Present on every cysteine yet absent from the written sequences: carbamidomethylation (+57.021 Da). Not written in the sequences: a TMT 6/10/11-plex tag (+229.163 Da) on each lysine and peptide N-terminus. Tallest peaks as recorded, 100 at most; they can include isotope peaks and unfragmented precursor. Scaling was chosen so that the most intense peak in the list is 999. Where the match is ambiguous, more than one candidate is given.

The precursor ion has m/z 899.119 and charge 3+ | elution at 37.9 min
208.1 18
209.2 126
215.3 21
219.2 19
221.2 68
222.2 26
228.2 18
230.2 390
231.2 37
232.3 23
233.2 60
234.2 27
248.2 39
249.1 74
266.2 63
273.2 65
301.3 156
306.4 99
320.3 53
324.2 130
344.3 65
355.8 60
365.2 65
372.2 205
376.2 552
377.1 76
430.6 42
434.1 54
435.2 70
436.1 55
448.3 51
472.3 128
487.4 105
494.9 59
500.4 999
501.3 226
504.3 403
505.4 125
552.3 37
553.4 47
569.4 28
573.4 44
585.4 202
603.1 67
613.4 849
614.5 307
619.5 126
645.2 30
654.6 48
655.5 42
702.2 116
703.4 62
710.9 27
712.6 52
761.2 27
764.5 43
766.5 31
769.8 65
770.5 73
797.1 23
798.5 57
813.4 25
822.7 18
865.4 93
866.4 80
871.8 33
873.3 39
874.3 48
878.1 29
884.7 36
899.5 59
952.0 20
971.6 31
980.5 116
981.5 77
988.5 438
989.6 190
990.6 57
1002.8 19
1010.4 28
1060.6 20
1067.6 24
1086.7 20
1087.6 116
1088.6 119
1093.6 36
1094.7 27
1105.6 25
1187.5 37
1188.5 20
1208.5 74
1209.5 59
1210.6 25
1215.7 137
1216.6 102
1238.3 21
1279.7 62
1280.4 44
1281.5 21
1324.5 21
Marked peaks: 376.2 is y1 +K; 504.3 is y2 +Q; 619.5 is y3 +D; 766.5 is y4 +M(+15.99); 301.3 is b1 +A; 372.2 is b2 +A; 500.4 is b3 +Q; 613.4 is b4 +L; 988.5 is b7 +PYD; 1087.6 is b8 +V; 1215.7 is b9 +Q; 712.6 is b11²⁺ +HA; 487.4 is y2-NH3; 273.2 is a1; 344.3 is a2; 472.3 is a3; 585.4 is a4; 377.1 is y1 isotope; 501.3 is b3 isotope; 505.4 is y2 isotope; 614.5 is b4 isotope; 989.6 is b7 isotope; 1216.6 is b9 isotope
Proposed sequence: AAQLPYDVQHADIDYM(+15.99)DQK - secure, 99%
Calculated monoisotopic mass: 2694.3365 Da | Explained intensity: 58% | Bonds covered: 12 of 18 | Protein match: Sucrase-isomaltase, intestinal (Mgam, A0A571BF69) | Position in protein: 376-394 | Species: Mus musculus | Stretches of unproven order: P5-D7, H10-A11, D12-Y15

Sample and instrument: Organism of origin: Mus musculus. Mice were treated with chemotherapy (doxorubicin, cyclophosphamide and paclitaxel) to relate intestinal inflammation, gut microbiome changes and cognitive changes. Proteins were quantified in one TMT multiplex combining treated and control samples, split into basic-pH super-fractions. Digested with trypsin. The data come from Orbitrap Eclipse. Fragment masses are of low resolution, good to about 0.5 m/z.